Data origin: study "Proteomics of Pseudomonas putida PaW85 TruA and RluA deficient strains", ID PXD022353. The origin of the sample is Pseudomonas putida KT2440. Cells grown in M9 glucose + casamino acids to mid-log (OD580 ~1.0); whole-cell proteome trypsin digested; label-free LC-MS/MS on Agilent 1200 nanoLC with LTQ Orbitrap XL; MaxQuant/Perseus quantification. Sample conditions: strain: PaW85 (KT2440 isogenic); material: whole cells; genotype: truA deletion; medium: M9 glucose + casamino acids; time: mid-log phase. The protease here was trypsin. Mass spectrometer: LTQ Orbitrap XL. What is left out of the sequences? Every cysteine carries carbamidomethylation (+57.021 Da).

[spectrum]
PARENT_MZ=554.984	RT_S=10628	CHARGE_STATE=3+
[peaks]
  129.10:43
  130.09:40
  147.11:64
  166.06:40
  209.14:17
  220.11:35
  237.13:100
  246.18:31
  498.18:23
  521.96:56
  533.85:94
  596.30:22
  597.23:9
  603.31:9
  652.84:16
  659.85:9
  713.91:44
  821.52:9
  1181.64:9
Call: VHNMDPLRDLLLVK
Estimated probability: 0.90
Other candidates: n/a
PTMs: none; Formula: C74H127N21O20S; Intensity explained: 82%; Bonds covered: 7 of 13; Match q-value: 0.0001; From protein: 3,4-dihydroxy-2-butanone 4-phosphate synthase (ribAB-I, Q88QH7); Protein's organism: Pseudomonas putida; Residues whose order the peaks leave open: N3-D5, P6-L10
Peak annotations: 129.10 is y1-H2O+, 130.09 is y1-NH3+, 147.11 is y1+, 209.14 is a2+, 237.13 is b2+, 246.18 is y2+, 498.18 is internal HNMD, 521.96 is y13+++, 533.85 is y9++, 596.30 is b10++, 652.84 is b11++, 713.91 is y12++